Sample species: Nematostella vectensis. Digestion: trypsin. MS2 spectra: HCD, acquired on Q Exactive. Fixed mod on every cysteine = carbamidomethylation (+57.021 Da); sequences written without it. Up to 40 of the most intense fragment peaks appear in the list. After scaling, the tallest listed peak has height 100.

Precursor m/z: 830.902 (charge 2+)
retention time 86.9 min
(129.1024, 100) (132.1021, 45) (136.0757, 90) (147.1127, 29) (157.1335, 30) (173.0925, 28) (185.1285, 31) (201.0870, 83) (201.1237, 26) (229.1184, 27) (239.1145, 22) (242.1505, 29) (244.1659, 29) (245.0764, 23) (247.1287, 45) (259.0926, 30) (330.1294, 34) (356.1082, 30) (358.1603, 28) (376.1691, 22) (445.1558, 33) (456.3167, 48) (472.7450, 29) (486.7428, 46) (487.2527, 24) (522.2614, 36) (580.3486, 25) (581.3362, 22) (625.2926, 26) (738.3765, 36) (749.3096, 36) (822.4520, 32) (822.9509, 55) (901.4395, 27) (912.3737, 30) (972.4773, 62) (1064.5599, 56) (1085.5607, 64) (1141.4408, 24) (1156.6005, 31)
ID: HTKEEIYAIAEEDL
Confidence in the match: 99%
Lower-ranked matches: none
Formula: C73H113N17O27 | Bonds covered: 10 of 13 | Source protein: Failed axon connections homolog (NEMVEDRAFT_v1g98829, A7RZI7) | Residues: 150-163 | Protein's organism: Nematostella vectensis | Stretches of unproven order: H1-T2, K3-E5
Fragment matches: y1 (132.1021) | immonium Y (136.0757) | y2-H2O (229.1184) | b2 (239.1145) | y2 (247.1287) | AEE internal (330.1294) | y3-H2O (358.1603) | y3 (376.1691) | AEED internal (445.1558) | b8²⁺ (486.7428) | b5 (625.2926) | b6 (738.3765) | b7 (901.4395) | b8 (972.4773) | b9 (1085.5607) | b10 (1156.6005)